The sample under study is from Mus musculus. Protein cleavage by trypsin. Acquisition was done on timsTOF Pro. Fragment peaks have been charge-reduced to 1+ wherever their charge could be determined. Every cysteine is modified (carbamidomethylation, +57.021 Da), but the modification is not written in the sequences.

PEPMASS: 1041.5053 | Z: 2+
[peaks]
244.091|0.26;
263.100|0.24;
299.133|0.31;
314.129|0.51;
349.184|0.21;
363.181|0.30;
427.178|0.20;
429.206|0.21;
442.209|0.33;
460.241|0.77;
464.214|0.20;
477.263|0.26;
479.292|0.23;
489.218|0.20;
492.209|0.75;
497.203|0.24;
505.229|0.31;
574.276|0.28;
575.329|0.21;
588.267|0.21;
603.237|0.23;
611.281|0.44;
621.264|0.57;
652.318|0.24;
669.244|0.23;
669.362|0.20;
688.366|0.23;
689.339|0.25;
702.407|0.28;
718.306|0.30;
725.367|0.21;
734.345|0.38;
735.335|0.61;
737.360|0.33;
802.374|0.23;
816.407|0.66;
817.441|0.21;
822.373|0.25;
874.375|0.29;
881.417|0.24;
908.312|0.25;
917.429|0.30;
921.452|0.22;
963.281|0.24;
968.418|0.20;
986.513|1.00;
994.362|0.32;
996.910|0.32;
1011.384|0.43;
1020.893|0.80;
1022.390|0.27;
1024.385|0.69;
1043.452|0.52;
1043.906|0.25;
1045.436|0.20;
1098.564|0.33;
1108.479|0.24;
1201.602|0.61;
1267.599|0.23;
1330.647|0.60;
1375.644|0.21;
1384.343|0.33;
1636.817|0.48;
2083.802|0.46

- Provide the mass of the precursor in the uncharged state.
  In daltons, 2080.996, from (m/z − 1.00728) × 2.

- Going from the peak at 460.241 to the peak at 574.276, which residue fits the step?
  A residue mass of 114.043, that of asparagine (N), matches the observed gap of 114.035.

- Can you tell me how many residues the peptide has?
  The peptide has 18 residues.

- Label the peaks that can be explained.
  [(299.133, "internal-NPS"), (349.184, "a3+"), (363.181, "y3+"), (460.241, "y4+"), (464.214, "a4+"), (492.209, "b4+"), (505.229, "internal-DFLE"), (574.276, "y5+"), (621.264, "b5-H2O+"), (669.362, "y6-H2O+"), (734.345, "b6-H2O+"), (735.335, "b6-NH3+"), (816.407, "y7+"), (881.417, "b7+"), (917.429, "y16++"), (968.418, "b8+"), (986.513, "y9+"), (1201.602, "y11+"), (1330.647, "y12+")]

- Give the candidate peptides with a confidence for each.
    FTQDFLESQGIELNPSEK | near certain

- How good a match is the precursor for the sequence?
  Error +0.4 ppm vs. calculated m/z 1041.5049.

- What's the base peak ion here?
  The peak at m/z 986.513 is the ion y9+, which here means the last 9 residues (GIELNPSEK), charge 1+.

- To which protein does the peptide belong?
  EF-hand domain-containing protein 1 (Efhc1, Q9D9T8), residues 189 to 206.